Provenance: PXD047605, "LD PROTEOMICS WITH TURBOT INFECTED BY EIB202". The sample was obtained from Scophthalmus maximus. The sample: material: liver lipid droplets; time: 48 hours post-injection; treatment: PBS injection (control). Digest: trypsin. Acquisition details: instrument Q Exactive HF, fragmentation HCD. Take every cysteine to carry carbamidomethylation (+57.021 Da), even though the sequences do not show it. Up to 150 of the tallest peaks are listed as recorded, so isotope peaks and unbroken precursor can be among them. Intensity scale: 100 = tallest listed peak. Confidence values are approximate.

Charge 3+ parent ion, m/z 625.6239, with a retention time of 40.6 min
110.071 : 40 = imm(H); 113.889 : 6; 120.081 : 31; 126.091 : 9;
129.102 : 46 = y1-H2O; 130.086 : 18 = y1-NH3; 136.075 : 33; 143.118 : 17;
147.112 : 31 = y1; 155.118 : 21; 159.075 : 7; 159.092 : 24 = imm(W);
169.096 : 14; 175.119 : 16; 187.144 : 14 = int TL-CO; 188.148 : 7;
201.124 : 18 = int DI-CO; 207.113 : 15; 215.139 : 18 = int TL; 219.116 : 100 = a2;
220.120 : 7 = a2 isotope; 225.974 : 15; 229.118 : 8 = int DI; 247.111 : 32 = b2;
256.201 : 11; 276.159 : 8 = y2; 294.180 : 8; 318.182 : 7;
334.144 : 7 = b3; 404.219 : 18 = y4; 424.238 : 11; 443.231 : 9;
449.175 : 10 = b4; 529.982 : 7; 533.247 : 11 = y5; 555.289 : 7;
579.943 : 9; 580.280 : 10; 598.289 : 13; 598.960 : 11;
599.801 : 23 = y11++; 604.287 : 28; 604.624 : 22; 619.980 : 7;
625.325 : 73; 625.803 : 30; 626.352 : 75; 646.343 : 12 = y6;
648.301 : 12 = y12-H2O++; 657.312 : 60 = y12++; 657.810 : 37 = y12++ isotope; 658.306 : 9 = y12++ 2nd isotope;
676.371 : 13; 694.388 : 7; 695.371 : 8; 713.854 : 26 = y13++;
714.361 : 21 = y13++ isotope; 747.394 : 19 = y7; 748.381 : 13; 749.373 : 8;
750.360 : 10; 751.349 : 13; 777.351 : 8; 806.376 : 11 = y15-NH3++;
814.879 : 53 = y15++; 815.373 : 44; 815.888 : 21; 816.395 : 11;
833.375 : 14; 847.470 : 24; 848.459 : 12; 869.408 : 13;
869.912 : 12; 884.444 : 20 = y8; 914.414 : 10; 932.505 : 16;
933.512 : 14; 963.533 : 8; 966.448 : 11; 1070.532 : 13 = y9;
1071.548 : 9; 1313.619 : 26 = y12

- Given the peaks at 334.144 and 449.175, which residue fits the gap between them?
  Measured gap 115.031 versus residue mass 115.027: a match to aspartate (D).

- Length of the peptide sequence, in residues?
  The peptide is 17 residues long.

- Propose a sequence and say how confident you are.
  M[Oxidation]VSDIN[Deamidated]GAWHTLEGAEK
How sure: confident, 99%

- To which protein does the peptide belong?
  Actinin, alpha 4 (actn4, A0A8D3CN55), residues 402 to 418 (not unique: other genes encoding it, 2).

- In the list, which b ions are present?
  b2, b3 and b4.